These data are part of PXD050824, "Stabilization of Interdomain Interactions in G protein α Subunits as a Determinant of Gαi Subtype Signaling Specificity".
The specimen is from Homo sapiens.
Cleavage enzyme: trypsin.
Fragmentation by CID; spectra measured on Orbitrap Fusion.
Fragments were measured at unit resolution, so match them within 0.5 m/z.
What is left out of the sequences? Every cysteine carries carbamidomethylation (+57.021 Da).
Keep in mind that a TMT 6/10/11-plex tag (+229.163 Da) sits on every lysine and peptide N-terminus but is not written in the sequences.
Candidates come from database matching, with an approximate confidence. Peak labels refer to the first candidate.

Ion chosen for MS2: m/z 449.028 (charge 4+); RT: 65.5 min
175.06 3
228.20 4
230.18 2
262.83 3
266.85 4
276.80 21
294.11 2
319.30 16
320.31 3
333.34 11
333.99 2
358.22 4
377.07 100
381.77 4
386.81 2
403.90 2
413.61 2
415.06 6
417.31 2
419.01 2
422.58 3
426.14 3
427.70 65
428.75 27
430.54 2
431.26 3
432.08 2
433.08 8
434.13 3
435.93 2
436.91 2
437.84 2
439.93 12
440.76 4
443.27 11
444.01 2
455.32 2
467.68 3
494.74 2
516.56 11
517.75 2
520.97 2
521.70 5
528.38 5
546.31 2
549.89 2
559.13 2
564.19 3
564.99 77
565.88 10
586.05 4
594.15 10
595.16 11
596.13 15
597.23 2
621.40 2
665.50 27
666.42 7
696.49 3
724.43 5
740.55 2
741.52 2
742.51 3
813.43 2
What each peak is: 175.06 [y1 +R] | 516.56 [y7^2+] | 564.99 [y8^2+ +P] | 377.07 [y8^3+] | 358.22 [b1 +Q] | 276.80 [b3^2+ +PP] | 665.50 [b4 +I] | 333.34 [b4^2+] | 741.52 [b10^2+] | 666.42 [b4 13C]
Suggested sequence: QPPIPPPKPAHR
Probability correct: 99%
Modified residues: only the fixed ones
Organism: Homo sapiens
Measured neutral mass: 1792.083 Da
Residues whose order the peaks leave open: P6-A10